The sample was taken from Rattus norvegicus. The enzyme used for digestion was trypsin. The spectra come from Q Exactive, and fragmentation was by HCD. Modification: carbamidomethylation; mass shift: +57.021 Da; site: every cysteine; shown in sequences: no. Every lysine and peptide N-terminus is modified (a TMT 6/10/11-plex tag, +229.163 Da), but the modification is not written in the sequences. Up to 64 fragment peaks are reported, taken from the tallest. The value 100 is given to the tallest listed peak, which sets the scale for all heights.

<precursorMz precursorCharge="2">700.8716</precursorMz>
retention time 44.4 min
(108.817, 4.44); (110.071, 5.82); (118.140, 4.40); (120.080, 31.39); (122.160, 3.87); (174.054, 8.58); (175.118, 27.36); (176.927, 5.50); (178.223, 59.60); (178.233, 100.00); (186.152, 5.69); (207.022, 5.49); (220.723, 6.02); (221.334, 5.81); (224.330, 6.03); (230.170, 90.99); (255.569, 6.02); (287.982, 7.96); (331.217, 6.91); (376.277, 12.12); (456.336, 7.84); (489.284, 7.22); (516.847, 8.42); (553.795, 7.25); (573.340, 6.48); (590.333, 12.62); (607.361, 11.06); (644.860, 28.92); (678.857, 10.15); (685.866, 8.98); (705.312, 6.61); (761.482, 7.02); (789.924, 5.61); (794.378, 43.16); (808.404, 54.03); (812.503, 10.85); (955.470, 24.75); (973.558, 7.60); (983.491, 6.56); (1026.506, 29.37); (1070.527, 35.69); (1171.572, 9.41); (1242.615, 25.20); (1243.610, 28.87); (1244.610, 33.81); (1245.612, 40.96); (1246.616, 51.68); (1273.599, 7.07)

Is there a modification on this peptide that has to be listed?
Yes. On the peptide: dioxidation on W5.

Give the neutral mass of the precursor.
The value is 1399.729 Da, the product of (m/z − 1.00728) and 2.

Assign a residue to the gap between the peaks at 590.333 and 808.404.
The difference is 218.071, which corresponds to tryptophan (W) with dioxidation, residue mass 218.069.

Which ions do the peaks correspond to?
y1	175.118
y8	983.491
y9	1070.527
b1	331.217
b3	489.284
b4	590.333
b5	808.404
b6	955.470
b7	1026.506
y6-NH3	794.378
imm. F	120.080
whole tag	230.170

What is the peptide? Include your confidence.
- TSATW[Dioxidation]FALSR, probability 90%

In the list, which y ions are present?
y1, y8 and y9.